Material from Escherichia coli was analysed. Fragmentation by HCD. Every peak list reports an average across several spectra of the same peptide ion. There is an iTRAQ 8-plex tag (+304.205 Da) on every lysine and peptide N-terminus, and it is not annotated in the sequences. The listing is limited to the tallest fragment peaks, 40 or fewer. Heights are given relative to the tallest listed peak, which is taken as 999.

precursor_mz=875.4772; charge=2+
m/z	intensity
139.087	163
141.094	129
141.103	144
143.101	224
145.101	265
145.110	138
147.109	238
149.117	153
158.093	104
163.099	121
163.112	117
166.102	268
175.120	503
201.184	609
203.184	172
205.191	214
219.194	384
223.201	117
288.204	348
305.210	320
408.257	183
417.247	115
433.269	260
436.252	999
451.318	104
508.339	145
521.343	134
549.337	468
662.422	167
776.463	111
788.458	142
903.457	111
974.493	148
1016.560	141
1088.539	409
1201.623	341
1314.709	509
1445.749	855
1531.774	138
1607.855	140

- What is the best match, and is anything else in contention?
  MLINATQQEELR
Match confidence: 0.99
Other contenders: none found

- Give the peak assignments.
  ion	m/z
y1	175.12
y2	288.20
y3	417.25
y7	903.46
y8	974.49
y9	1088.54
y10	1201.62
y11	1314.71
b1	436.25
b2	549.34
b3	662.42
b4	776.46
y1-17	158.09
a1	408.26
a2	521.34
tag ion	305.21

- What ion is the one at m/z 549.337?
  The ion at m/z 549.337 is b2, corresponding to the first 2 residues (ML), charge 1+.

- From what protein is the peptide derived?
  Ribonuclease E (rne, P21513), residues 4 to 15.